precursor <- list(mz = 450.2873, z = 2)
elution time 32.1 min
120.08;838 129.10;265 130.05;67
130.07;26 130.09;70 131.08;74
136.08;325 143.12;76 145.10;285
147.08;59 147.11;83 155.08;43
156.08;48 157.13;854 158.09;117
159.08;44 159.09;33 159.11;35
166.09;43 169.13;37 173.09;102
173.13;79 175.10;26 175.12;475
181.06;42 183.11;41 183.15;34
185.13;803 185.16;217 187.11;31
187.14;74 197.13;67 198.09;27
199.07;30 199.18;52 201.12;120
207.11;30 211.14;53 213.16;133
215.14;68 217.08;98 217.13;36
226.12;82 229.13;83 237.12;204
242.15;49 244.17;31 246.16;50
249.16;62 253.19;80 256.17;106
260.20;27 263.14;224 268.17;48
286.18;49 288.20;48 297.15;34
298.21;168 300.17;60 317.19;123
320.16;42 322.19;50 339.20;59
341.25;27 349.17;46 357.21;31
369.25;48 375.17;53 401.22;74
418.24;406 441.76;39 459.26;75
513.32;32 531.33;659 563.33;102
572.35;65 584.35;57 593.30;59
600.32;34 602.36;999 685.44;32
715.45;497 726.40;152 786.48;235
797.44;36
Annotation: 175.12 = y1 +R; 246.16 = y2 +A; 317.19 = y3 +A; 418.24 = y4 +T; 531.33 = y5 +L; 602.36 = y6 +A; 715.45 = y7 +I; 786.48 = y8 +A; 185.13 = b2 +LA; 298.21 = b3 +I; 369.25 = b4 +A; 158.09 = y1-NH3; 229.13 = y2-NH3; 300.17 = y3-NH3; 401.22 = y4-NH3; 513.32 = y5-H2O; 584.35 = y6-H2O; 157.13 = a2; 341.25 = a4; 145.10 = int. TA-CO; 155.08 = int. TA-H2O; 173.09 = int. TA; 187.14 = int. LT-CO; 197.13 = int. LT-H2O; 215.14 = int. LT; 256.17 = int. AIA; 268.17 = int. ALT-H2O; 286.18 = int. ALT; 357.21 = int. ALTA
Leading candidate: LAIALTAAR (confidence 0.99)
Modified residues: none | Formula: C40H74N12O11 | Theoretical neutral mass: 898.5600 Da | Error: +0.1 ppm | Share of listed intensity explained: 58% | Backbone bonds with an ion: 8 of 8 | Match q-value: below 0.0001 | Protein: Glycerol-3-phosphate dehydrogenase, mitochondrial (Gpd2, Q64521) | Order not fixed by the main ion series: none

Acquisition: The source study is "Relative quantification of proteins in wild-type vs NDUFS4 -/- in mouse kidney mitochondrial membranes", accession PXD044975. The material is from Mus musculus. Protease for the digest: trypsin. Peptides were fragmented with HCD and the spectra were recorded on Q Exactive HF.